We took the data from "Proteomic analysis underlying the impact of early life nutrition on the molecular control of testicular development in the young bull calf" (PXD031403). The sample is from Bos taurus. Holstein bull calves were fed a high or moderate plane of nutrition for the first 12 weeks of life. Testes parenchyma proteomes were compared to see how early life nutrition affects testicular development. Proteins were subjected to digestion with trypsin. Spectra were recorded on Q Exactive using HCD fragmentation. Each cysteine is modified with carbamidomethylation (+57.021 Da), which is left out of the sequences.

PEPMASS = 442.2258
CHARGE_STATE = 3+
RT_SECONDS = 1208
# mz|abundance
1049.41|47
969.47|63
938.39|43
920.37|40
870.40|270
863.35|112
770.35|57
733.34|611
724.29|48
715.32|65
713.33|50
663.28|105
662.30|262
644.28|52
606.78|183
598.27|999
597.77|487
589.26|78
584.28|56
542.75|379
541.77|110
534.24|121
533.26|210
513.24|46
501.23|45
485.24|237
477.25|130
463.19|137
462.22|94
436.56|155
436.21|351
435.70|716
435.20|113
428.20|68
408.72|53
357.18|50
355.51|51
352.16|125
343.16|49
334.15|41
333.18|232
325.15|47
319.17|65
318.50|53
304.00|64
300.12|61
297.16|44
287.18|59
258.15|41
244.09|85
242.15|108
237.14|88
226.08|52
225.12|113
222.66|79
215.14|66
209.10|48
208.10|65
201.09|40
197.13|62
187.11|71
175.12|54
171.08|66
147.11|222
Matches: {"ELEHQDELRR": "highly likely"}
Modified residues: none; Elemental formula: C54H89N19O20; Cleavages seen: 6 of 9; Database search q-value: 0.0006; Protein match: Inactive ADP-ribosyltransferase ARH2 (ADPRHL1, Q3ZBM1); Protein's organism: Bos taurus; Stretches of unproven order: E1-L2, Q5-D6, L8-R9
Peak annotations: 533.26 (y8-NH3 2+) | 436.56 (prec-NH3 3+) | 477.25 (y7 2+) | 225.12 (b2-H2O) | 863.35 (b7-H2O) | 541.77 (y8 2+) | 222.66 (y3 2+) | 215.14 (a2) | 287.18 (y4 2+) | 175.12 (y1) | 408.72 (y6 2+) | 318.50 (y7 3+)
Likely also present: LQDVHAEAEGEK [z=3] - 147.11 (y1) | 242.15 (b2) | 333.18 (y3) | 357.18 (b3) | 662.30 (y6) | 733.34 (y7) | 870.40 (y8) | 969.47 (y9)